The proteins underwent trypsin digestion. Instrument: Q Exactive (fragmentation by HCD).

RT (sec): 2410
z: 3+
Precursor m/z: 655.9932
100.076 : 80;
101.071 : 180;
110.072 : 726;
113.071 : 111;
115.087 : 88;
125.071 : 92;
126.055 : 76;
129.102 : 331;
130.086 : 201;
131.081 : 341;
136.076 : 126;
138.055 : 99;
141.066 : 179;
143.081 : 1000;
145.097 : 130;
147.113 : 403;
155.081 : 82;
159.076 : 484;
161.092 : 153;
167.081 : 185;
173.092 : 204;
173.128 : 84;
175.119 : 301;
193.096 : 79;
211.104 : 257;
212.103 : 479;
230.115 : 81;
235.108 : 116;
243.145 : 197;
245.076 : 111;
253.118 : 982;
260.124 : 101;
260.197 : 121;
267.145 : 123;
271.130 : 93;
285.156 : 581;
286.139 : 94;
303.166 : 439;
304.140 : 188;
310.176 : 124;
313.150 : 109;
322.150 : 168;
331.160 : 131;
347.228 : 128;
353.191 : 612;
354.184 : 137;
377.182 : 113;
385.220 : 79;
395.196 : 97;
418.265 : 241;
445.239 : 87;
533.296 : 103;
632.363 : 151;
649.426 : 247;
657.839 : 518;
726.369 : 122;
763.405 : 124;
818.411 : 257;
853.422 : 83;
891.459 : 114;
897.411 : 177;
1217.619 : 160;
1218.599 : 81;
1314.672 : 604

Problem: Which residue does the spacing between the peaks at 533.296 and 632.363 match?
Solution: The peaks are 99.067 apart, matching valine (V) with residue mass 99.068.

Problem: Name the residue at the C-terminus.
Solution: Lysine, K.

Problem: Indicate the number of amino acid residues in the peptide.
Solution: The peptide has 19 residues.

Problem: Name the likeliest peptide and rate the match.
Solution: ASATPSHPPTQQMVDASIK (0.99)

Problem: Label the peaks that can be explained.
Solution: 101.071 [imm Q], 110.072 [imm H], 129.102 [y1-H2O], 130.086 [y1-NH3], 131.081 [a2], 141.066 [b2-H2O], 145.097 [AT-CO internal], 147.113 [y1], 155.081 [AT-H2O internal], 159.076 [b2], 173.092 [AT internal], 212.103 [b3-H2O], 230.115 [b3], 260.124 [SAT internal], 260.197 [y2], 286.139 [TPS internal], 303.166 [a4], 304.140 [PSH-H2O internal], 313.150 [b4-H2O], 322.150 [PSH internal], 331.160 [b4], 347.228 [y3], 418.265 [y4], 533.296 [y5], 632.363 [y6], 657.839 [y12++], 726.369 [y13++], 763.405 [y7], 818.411 [y15++], 891.459 [y8], 1217.619 [y11], 1314.672 [y12]

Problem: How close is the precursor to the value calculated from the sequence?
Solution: That is an error of -2.4 ppm, since the calculated m/z is 655.9948.

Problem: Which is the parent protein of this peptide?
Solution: Histone H1 (His1, P02255), residues 40 to 58; it is shared, with other genes numbering 4.

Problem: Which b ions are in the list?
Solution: b2, b3 and b4.